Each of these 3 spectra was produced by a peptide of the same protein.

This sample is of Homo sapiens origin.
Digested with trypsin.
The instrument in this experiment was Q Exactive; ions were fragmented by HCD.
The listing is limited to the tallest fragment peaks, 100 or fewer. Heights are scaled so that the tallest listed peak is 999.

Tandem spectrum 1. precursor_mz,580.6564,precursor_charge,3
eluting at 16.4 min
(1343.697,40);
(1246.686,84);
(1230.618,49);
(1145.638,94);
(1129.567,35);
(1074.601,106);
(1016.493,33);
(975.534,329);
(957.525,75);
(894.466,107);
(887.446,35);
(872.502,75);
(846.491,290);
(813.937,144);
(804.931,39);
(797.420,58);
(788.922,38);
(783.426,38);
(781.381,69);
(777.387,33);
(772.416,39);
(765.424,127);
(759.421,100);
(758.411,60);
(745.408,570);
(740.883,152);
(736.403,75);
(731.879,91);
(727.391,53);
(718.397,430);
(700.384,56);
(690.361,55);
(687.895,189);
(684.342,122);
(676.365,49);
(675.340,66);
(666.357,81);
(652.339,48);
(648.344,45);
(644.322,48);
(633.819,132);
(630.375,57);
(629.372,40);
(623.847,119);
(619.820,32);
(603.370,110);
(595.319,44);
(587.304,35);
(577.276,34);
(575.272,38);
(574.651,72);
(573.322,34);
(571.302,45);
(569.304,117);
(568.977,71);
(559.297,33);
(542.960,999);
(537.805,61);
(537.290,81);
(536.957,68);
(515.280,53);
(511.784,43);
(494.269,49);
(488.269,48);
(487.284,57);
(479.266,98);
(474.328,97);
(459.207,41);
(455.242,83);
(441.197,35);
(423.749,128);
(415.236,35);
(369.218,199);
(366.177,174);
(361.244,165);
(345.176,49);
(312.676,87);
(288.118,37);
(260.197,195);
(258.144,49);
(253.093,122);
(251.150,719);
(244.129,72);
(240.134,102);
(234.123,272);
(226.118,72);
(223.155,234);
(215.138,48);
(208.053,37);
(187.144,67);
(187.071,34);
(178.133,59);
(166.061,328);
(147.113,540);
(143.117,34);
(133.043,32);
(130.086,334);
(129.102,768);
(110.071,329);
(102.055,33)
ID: LHDKTAVEKDEITLK - near certain, 99%
Peak assignments:
m/z 147.113: y1+
m/z 260.197: y2+
m/z 361.244: y3+
m/z 474.328: y4+
m/z 603.370: y5+
m/z 718.397: y6+
m/z 846.491: y7+
m/z 423.749: y7++
m/z 975.534: y8+
m/z 488.269: y8++
m/z 1074.601: y9+
m/z 537.805: y9++
m/z 1145.638: y10+
m/z 573.322: y10++
m/z 1246.686: y11+
m/z 623.847: y11++
m/z 687.895: y12++
m/z 745.408: y13++
m/z 813.937: y14++
m/z 542.960: y14+++
m/z 251.150: b2+
m/z 366.177: b3+
m/z 494.269: b4+
m/z 595.319: b5+
m/z 666.357: b6+
m/z 765.424: b7+
m/z 894.466: b8+
m/z 511.784: b9++
m/z 633.819: b11++
m/z 690.361: b12++
m/z 740.883: b13++
m/z 797.420: b14++
m/z 129.102: y1-H2O+
m/z 130.086: y1-NH3+
m/z 700.384: y6-H2O+
m/z 415.236: y7-NH3++
m/z 957.525: y8-H2O+
m/z 479.266: y8-H2O++
m/z 736.403: y13-H2O++
m/z 804.931: y14-H2O++
m/z 648.344: b6-H2O+
m/z 731.879: b13-H2O++
m/z 223.155: a2+
m/z 574.651: p-H2O+++
m/z 187.144: internal IT-CO
m/z 215.138: internal IT
m/z 240.134: internal EK-H2O
m/z 244.129: internal DK
m/z 253.093: internal HD
m/z 258.144: internal EK
m/z 345.176: internal DKT
m/z 459.207: internal DEIT
m/z 102.055: immonium E
m/z 110.071: immonium H

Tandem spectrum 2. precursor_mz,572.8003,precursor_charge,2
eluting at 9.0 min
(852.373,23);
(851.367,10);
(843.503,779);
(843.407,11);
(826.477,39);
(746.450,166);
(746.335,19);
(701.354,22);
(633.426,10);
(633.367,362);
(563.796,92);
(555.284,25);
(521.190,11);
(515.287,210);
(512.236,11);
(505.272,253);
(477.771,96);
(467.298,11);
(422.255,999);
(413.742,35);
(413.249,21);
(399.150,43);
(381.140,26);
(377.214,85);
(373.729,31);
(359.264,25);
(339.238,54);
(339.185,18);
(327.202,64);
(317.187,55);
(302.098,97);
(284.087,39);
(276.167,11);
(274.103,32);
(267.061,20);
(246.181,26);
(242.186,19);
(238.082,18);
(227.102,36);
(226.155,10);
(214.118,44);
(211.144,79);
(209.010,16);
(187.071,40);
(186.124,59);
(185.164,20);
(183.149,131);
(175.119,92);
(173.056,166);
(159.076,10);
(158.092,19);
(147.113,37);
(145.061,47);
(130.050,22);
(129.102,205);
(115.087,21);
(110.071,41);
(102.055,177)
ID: DGEPLKQTTR - near certain, 99%
Peak assignments:
m/z 175.119: y1+
m/z 276.167: y2+
m/z 377.214: y3+
m/z 505.272: y4+
m/z 633.367: y5+
m/z 317.187: y5++
m/z 746.450: y6+
m/z 373.729: y6++
m/z 843.503: y7+
m/z 422.255: y7++
m/z 515.287: y9++
m/z 173.056: b2+
m/z 302.098: b3+
m/z 399.150: b4+
m/z 512.236: b5+
m/z 158.092: y1-NH3+
m/z 826.477: y7-NH3+
m/z 413.249: y7-H2O++
m/z 413.742: y7-NH3++
m/z 477.771: y8-H2O++
m/z 284.087: b3-H2O+
m/z 381.140: b4-H2O+
m/z 145.061: a2+
m/z 274.103: a3+
m/z 563.796: p-H2O++
m/z 159.076: internal GE-CO
m/z 183.149: internal PL-CO
m/z 187.071: internal GE
m/z 211.144: internal PL
m/z 227.102: internal EP
m/z 242.186: internal LK
m/z 339.238: internal PLK
m/z 467.298: internal PLKQ
m/z 102.055: immonium E

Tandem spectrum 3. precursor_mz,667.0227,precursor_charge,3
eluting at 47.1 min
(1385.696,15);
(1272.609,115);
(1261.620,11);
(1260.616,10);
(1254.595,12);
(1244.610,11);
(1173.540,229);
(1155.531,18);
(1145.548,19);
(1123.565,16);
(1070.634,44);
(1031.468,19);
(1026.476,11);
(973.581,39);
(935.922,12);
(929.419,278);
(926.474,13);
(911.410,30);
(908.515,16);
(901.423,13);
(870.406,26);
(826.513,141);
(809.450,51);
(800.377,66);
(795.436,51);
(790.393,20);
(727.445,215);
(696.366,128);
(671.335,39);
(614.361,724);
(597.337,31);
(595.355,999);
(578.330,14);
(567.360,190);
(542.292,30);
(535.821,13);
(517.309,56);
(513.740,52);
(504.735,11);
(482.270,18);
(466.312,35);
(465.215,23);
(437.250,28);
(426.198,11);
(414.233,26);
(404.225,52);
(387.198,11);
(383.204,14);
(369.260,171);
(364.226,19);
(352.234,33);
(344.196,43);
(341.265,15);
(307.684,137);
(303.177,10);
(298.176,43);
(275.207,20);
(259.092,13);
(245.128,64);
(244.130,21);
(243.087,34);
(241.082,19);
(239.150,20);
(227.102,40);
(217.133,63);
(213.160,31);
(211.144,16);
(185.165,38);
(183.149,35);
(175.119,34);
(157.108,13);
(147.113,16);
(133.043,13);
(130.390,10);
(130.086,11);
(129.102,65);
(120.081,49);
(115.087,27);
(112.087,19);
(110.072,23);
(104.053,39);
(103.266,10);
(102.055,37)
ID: KGEVQEEEPFVLPLTQR - near certain, 99%
Peak assignments:
m/z 175.119: y1+
m/z 303.177: y2+
m/z 404.225: y3+
m/z 517.309: y4+
m/z 614.361: y5+
m/z 307.684: y5++
m/z 727.445: y6+
m/z 364.226: y6++
m/z 826.513: y7+
m/z 973.581: y8+
m/z 1070.634: y9+
m/z 535.821: y9++
m/z 414.233: b4+
m/z 542.292: b5+
m/z 671.335: b6+
m/z 800.377: b7+
m/z 929.419: b8+
m/z 465.215: b8++
m/z 1026.476: b9+
m/z 513.740: b9++
m/z 1173.540: b10+
m/z 1272.609: b11+
m/z 1385.696: b12+
m/z 157.108: y1-H2O+
m/z 387.198: y3-NH3+
m/z 597.337: y5-NH3+
m/z 911.410: b8-H2O+
m/z 504.735: b9-H2O++
m/z 1155.531: b10-H2O+
m/z 1254.595: b11-H2O+
m/z 901.423: a8+
m/z 1145.548: a10+
m/z 1244.610: a11+
m/z 183.149: internal LP-CO
m/z 185.165: internal VL-CO
m/z 211.144: internal LP
m/z 213.160: internal VL
m/z 217.133: internal PF-CO
m/z 227.102: internal EP
m/z 241.082: internal EE-H2O
m/z 245.128: internal PF
m/z 259.092: internal EE
m/z 344.196: internal PFV
m/z 102.055: immonium E
m/z 112.087: immonium R-NH3
m/z 120.081: immonium F

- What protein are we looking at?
  Titin (TTN, Q8WZ42).